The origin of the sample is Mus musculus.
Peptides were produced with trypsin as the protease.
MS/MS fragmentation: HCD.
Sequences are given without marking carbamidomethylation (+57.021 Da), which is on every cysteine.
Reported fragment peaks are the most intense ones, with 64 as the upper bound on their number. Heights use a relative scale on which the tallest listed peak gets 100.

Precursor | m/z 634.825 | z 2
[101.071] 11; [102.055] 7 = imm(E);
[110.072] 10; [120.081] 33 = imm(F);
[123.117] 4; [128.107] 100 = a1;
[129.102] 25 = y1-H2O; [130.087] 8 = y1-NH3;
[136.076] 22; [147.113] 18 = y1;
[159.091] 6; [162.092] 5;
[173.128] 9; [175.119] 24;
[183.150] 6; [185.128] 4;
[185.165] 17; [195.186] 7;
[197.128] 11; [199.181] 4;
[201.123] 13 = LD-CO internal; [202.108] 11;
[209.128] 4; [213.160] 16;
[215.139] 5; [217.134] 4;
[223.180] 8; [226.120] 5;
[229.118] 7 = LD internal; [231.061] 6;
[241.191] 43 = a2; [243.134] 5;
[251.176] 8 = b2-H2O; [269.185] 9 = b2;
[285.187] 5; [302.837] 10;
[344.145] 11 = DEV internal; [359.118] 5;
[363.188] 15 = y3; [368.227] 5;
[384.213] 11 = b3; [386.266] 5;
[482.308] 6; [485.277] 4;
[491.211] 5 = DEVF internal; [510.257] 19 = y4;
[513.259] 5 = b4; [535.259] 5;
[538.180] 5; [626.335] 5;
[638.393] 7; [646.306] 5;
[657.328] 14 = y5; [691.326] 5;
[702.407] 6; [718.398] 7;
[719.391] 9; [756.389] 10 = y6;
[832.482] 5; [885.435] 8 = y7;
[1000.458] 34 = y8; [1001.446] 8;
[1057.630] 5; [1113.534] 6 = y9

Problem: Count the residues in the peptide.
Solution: 10 residues in total.

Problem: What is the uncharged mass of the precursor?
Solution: Result 1267.635 Da; calc: (m/z − 1.00728) × 2.

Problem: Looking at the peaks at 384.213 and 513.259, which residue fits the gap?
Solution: Gap: 129.046 | Match: glutamate (E) | Residue mass: 129.043

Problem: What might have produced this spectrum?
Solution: (ac)-LLDEVFFSEK
Chance of being right: 85%
Alternative assignments: none